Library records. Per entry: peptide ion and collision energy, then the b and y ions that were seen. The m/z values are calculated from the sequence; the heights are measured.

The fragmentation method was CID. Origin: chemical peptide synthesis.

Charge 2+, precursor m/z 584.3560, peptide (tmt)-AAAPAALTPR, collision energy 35
productMz:175.119; y:5; label:y1
productMz:272.172; y:14; label:y2
productMz:301.207; y:34; label:b1
productMz:372.244; y:53; label:b2
productMz:373.219; y:11; label:y3
productMz:398.737; y:1; label:y8^2+
productMz:443.282; y:79; label:b3
productMz:486.303; y:5; label:y4
productMz:540.334; y:6; label:b4
productMz:557.341; y:8; label:y5
productMz:611.371; y:22; label:b5
productMz:628.378; y:5; label:y6
productMz:682.409; y:50; label:b6
productMz:725.430; y:100; label:y7
productMz:795.493; y:33; label:b7
productMz:796.468; y:54; label:y8
productMz:867.505; y:55; label:y9
productMz:896.540; y:55; label:b8
productMz:993.593; y:5; label:b9

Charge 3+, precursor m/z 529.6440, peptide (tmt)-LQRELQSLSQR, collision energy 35
productMz:175.119; y:25; label:y1
productMz:195.608; y:5; label:y3^2+
productMz:252.150; y:2; label:y4^2+
productMz:303.178; y:5; label:y2
productMz:314.211; y:22; label:b3^2+
productMz:343.254; y:22; label:b1
productMz:359.696; y:2; label:y6^2+
productMz:378.732; y:20; label:b4^2+
productMz:390.210; y:25; label:y3
productMz:416.238; y:10; label:y7^2+
productMz:435.274; y:20; label:b5^2+
productMz:471.313; y:32; label:b2
productMz:480.759; y:10; label:y8^2+
productMz:499.303; y:55; label:b6^2+
productMz:503.294; y:35; label:y4
productMz:542.819; y:62; label:b7^2+
productMz:558.810; y:8; label:y9^2+
productMz:590.326; y:100; label:y5
productMz:599.361; y:70; label:b8^2+
productMz:622.839; y:20; label:y10^2+
productMz:627.414; y:10; label:b3
productMz:642.877; y:55; label:b9^2+
productMz:706.907; y:75; label:b10^2+
productMz:718.384; y:40; label:y6
productMz:756.457; y:5; label:b4
productMz:831.468; y:22; label:y7
productMz:869.541; y:5; label:b5
productMz:960.511; y:12; label:y8

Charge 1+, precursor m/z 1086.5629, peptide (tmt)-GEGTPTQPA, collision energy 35
productMz:416.214; y:5; label:y4
productMz:473.256; y:4; label:b3
productMz:513.267; y:2; label:y5
productMz:574.303; y:29; label:b4
productMz:772.404; y:12; label:b6
productMz:900.462; y:100; label:b7
productMz:997.515; y:4; label:b8

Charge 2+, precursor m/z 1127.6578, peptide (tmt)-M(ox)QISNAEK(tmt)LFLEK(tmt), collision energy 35
productMz:376.276; y:71; label:y1
productMz:377.206; y:14; label:b1
productMz:505.264; y:53; label:b2
productMz:618.402; y:63; label:y3
productMz:682.931; y:2; label:y7^2+
productMz:688.884; y:9; label:b8^2+
productMz:705.380; y:8; label:b4
productMz:718.450; y:7; label:y8^2+
productMz:745.426; y:9; label:b9^2+
productMz:765.471; y:59; label:y4
productMz:775.471; y:21; label:y9^2+
productMz:819.423; y:67; label:b5
productMz:875.529; y:34; label:y11^2+
productMz:878.555; y:42; label:y5
productMz:890.460; y:13; label:b6
productMz:939.559; y:70; label:y12^2+
productMz:1019.503; y:50; label:b7
productMz:1235.813; y:73; label:y6
productMz:1364.855; y:25; label:y7
productMz:1376.761; y:24; label:b8
productMz:1435.892; y:23; label:y8
productMz:1489.845; y:21; label:b9
productMz:1549.935; y:28; label:y9
productMz:1636.967; y:100; label:y10
productMz:1750.052; y:39; label:y11
productMz:1878.110; y:15; label:y12
productMz:1879.040; y:53; label:b12

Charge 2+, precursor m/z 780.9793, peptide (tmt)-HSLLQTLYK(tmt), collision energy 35
productMz:367.229; y:40; label:b1
productMz:376.276; y:69; label:y1
productMz:377.239; y:100; label:y4^2+
productMz:454.261; y:36; label:b2
productMz:455.271; y:8; label:b6^2+
productMz:539.339; y:93; label:y2
productMz:567.345; y:53; label:b3
productMz:593.345; y:15; label:b8^2+
productMz:597.868; y:1; label:y8^2+
productMz:652.423; y:58; label:y3
productMz:680.429; y:59; label:b4
productMz:753.471; y:90; label:y4
productMz:808.488; y:59; label:b5
productMz:881.529; y:67; label:y5
productMz:909.536; y:26; label:b6
productMz:994.613; y:73; label:y6
productMz:1022.620; y:30; label:b7
productMz:1107.698; y:38; label:y7
productMz:1185.683; y:38; label:b8
productMz:1194.729; y:77; label:y8

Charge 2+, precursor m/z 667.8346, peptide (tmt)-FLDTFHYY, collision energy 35
productMz:345.145; y:6; label:y2
productMz:482.203; y:26; label:y3
productMz:495.766; y:100; label:b6^2+
productMz:577.298; y:53; label:b7^2+
productMz:605.350; y:21; label:b3
productMz:706.397; y:6; label:b4
productMz:730.320; y:9; label:y5
productMz:853.466; y:55; label:b5
productMz:990.525; y:16; label:b6